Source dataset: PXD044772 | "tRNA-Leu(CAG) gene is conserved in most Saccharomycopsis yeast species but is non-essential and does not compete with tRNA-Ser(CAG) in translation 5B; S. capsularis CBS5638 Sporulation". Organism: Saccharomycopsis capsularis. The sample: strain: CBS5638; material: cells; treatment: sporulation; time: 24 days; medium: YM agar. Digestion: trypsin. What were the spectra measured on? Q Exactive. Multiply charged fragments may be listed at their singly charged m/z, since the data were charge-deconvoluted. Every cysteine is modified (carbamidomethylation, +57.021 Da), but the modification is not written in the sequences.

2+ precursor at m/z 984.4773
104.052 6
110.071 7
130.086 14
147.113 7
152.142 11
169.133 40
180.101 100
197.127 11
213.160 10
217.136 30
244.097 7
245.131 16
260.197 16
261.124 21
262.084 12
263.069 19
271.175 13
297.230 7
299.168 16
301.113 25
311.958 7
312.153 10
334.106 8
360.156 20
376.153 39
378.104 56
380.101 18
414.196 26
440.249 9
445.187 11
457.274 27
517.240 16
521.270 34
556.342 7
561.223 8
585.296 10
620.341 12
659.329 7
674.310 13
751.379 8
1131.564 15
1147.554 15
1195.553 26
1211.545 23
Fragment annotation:
y1 +K 147.113
y2 +I 260.197
y4 +NM(+15.99) 521.270
y5 +V 620.341
y6 +M 751.379
y10 1195.553
b2 +IM(+15.99) 261.124
b3 +D 376.153
b6 +AGG 561.223
b7 +L 674.310
y1-NH3 130.086
y4-CH4SO 457.274
y5-CH4SO 556.342
y10-CH4SO 1131.564
b2-CH4SO 197.127
b3-CH4SO 312.153
internal AGGL 299.168
internal DAGG 301.113
internal M(+15.99)DA 334.106
internal SDEI 445.187
imm M 104.052
Suggested sequence: IM(+15.99)DAGGLVSDEIMVNM(+15.99)IK
Match confidence: 0.99
Elemental formula: C82H142N20O29S3
Intensity explained: 41%
Bond coverage: 10 of 17
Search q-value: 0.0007
Protein match: Adenylate kinase (ADK1, A0AAV5QXF8)
Protein positions: 86-103
Precursor neutral mass: 1966.940 Da
Residues whose order the peaks leave open: I1-M2, A4-G6, S9-I12, N15-M16